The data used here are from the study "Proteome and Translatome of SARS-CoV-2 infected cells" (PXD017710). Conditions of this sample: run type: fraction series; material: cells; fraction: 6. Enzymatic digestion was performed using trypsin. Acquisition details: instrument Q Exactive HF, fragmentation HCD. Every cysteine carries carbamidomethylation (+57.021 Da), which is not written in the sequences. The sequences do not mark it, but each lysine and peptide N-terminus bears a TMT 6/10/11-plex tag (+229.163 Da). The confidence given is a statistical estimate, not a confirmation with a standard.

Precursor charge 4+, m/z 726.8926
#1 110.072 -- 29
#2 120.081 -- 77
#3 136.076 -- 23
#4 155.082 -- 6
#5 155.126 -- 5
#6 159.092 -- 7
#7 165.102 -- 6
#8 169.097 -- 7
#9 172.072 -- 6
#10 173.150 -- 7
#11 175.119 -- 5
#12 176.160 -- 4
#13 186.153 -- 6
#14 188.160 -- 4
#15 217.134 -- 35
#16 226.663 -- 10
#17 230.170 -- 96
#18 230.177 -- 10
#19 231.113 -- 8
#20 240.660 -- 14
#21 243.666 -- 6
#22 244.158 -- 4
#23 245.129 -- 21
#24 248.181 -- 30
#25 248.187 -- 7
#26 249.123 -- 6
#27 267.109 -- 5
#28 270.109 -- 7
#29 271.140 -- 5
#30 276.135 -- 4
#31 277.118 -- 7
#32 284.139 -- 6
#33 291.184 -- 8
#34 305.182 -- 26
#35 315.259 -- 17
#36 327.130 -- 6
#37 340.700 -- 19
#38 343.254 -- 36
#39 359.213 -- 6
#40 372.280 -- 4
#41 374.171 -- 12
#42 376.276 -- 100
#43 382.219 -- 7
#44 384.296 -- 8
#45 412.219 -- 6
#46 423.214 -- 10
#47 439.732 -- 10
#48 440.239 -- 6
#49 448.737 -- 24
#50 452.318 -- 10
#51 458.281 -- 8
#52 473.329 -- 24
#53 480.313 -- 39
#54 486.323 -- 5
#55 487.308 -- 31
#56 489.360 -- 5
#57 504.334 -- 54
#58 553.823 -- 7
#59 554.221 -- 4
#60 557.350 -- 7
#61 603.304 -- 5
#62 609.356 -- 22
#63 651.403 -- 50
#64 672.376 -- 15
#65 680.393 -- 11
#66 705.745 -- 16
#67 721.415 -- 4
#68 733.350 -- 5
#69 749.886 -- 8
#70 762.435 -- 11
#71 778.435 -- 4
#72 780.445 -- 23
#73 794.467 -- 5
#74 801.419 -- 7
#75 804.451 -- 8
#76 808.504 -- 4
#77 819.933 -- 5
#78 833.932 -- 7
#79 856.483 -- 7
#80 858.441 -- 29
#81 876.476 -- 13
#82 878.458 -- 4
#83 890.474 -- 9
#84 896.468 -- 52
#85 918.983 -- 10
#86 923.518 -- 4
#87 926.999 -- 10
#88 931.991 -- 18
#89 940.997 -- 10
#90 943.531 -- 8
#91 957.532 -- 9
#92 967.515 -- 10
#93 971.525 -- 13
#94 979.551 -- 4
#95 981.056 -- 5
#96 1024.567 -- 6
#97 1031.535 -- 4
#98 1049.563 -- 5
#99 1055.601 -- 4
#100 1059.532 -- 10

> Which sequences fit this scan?
LHEATDYPWRPALTPFEFQK 0.99

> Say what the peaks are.
376.28,y1
504.33,y2
651.40,y3
780.45,y4
1024.57,y6
923.52,y13 2+
343.25,b1
480.31,b2
240.66,b2 2+
609.36,b3
305.18,b3 2+
680.39,b4
340.70,b4 2+
896.47,b6
448.74,b6 2+
1059.53,b7
749.89,b10 2+
833.93,b12 2+
890.47,b13 2+
941.00,b14 2+
486.32,y2-H2O
487.31,y2-NH3
244.16,y2-NH3 2+
762.44,y4-H2O
382.22,b5-H2O 2+
878.46,b6-H2O
439.73,b6-H2O 2+
931.99,b14-H2O 2+
315.26,a1
452.32,a2
1031.54,a7
169.10,int. PA
217.13,int. PF-CO
245.13,int. PF
249.12,int. FE-CO
267.11,int. HE
276.14,int. FQ
277.12,int. FE
284.14,int. PW
374.17,int. PFE
440.24,int. PWR
603.30,int. YPWR
721.42,int. PWRPAL
110.07,imm H
120.08,imm F
136.08,imm Y
159.09,imm W
230.17,cleaved tag

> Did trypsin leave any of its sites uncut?
None were missed.